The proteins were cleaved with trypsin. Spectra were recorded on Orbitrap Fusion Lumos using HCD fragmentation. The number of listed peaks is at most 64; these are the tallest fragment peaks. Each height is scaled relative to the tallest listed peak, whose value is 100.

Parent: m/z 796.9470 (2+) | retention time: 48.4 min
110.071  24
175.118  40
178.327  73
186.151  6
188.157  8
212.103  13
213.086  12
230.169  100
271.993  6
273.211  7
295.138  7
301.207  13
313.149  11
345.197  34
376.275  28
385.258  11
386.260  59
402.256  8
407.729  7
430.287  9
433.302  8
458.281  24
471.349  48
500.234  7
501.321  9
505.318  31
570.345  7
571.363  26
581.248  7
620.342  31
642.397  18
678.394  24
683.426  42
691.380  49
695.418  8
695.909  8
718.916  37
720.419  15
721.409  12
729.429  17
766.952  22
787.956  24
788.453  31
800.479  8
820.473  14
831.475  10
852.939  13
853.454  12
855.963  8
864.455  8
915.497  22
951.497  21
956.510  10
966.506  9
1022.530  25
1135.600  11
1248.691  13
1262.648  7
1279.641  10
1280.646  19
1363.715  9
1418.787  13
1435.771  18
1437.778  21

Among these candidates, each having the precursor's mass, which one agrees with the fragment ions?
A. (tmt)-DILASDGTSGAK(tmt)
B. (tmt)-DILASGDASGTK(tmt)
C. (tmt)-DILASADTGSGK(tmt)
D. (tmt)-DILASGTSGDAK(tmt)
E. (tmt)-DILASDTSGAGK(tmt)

(tmt)-DILASADTGSGK(tmt), choice C. Number of matched b and y ions: 11 for A, 11 for B, 15 for C, 11 for D and 12 for E.

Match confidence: 99%
Matched peaks: 376.275 = y1 +K(tmt); 433.302 = y2 +G; 678.394 = y5 +TGS; 864.455 = y7 +AD; 951.497 = y8 +S; 1022.530 = y9 +A; 1135.600 = y10 +L; 1248.691 = y11 +I; 345.197 = b1 +(tmt)-D; 458.281 = b2 +I; 571.363 = b3 +L; 642.397 = b4 +A; 729.429 = b5 +S; 800.479 = b6 +A; 915.497 = b7 +D; 430.287 = a2; 787.956 = p-H2O^2; 230.169 = tag ion; 788.453 = p-H2O^2+i